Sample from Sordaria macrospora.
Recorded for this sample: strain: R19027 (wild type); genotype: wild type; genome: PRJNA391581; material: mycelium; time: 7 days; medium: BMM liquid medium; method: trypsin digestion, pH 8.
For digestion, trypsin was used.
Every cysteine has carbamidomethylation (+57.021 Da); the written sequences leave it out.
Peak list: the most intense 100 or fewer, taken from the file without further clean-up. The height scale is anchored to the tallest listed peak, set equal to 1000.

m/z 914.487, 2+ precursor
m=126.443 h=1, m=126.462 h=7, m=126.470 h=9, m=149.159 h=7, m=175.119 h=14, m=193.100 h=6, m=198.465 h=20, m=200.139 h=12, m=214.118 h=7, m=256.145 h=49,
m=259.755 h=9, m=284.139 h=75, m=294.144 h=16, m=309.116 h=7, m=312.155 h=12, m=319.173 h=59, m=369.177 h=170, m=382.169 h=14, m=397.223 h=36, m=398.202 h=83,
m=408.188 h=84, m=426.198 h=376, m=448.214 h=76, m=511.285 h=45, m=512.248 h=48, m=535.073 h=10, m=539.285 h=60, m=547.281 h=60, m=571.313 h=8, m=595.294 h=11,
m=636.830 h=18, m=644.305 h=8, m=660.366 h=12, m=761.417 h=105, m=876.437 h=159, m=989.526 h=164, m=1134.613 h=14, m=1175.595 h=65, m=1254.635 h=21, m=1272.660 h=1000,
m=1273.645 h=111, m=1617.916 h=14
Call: QTVGGLPWLDTLVEGSR
Confidence: 0.99
Also possible: none close
PTMs: none; Formula: C81H130N22O26; Bond coverage: 10 of 16; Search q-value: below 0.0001; Species: Sordaria macrospora; Stretches of unproven order: Q1-L6, G15-S16
Marked peaks:
y11: 1272.660
b5-NH3: 426.198
b4-NH3: 369.177
y9: 989.526
y8: 876.437
y7: 761.417
y4: 448.214
int PW: 284.139
y10: 1175.595
y5: 547.281
b6-NH3: 539.285
y3: 319.173
int PW-CO: 256.145
int PWLD: 512.248
int LPW: 397.223
y11-H2O: 1254.635
y11++: 636.830
y1: 175.119
b3-NH3: 312.155
y6: 660.366
int VGG: 214.118